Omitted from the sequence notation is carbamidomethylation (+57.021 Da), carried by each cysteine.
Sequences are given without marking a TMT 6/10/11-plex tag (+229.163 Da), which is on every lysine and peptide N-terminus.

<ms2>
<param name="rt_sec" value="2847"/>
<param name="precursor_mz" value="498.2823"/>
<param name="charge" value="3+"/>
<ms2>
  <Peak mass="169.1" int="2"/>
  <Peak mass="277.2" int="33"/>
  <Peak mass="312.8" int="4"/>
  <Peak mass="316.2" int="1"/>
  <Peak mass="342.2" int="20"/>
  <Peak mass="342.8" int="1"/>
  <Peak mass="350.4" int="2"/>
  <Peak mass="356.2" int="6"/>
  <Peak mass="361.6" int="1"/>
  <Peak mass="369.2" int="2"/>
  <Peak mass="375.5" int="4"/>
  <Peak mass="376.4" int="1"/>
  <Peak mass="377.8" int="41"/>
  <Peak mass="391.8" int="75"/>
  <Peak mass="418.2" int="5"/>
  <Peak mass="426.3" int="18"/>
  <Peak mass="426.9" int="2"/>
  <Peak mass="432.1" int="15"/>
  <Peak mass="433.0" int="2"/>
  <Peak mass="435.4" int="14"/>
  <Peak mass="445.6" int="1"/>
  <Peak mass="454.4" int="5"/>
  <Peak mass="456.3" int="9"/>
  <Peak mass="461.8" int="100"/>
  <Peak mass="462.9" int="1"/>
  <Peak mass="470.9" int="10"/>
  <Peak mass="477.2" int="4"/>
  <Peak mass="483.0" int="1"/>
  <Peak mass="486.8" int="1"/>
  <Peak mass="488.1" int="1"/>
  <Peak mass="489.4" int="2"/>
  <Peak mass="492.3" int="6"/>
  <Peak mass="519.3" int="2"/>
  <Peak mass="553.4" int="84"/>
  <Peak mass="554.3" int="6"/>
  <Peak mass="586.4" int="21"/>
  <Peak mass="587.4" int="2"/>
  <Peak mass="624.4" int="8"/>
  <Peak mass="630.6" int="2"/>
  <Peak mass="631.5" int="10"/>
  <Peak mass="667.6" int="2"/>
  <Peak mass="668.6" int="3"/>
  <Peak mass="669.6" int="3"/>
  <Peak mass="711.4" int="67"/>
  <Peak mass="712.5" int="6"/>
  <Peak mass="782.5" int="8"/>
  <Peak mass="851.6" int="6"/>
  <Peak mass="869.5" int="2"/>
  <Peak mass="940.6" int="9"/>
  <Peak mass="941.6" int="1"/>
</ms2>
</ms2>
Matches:
- LDQPVSAPPSPR: high, 99%
Mods: only the fixed ones | Chemical formula: C63[13C]4H110N17[15N]O20 | Error: +0.2 ppm | Share of listed intensity explained: 82% | Bonds covered: 5 of 11 | Protein: Coiled-coil domain-containing protein 6 (CCDC6, Q16204) | Protein's organism: Homo sapiens | Measured neutral mass: 1491.825 Da
Fragment matches: 277.2: y5(2+), 312.8: y6(2+), 342.2: y3-17 or b4(2+), 356.2: y7(2+), 391.8: b5(2+), 426.3: b6-18(2+), 435.4: b6(2+), 454.4: y9(2+), 456.3: y4, 461.8: b7-18(2+), 470.9: b7(2+), 492.3: prec-18(3+), 553.4: y5, 554.3: y5+i, 586.4: b3, 587.4: b3+i, 624.4: y6, 711.4: y7, 712.5: y7+i, 782.5: b5, 851.6: b6-18, 869.5: b6, 940.6: b7, 941.6: b7+i

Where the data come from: Derived from Homo sapiens. The sample: run type: fraction series; strain: Jurkat; material: cells; health: T-cell acute lymphoblastic leukemia cell line; time: 4 hours; tmt channels: vehicle (DMSO) x3, ALV1 1 µM, ALV2 1 µM; fraction: 16. Digestion: trypsin. Fragmentation by CID; spectra measured on Orbitrap Fusion Lumos. The fragment scans are low resolution (about ±0.5 m/z).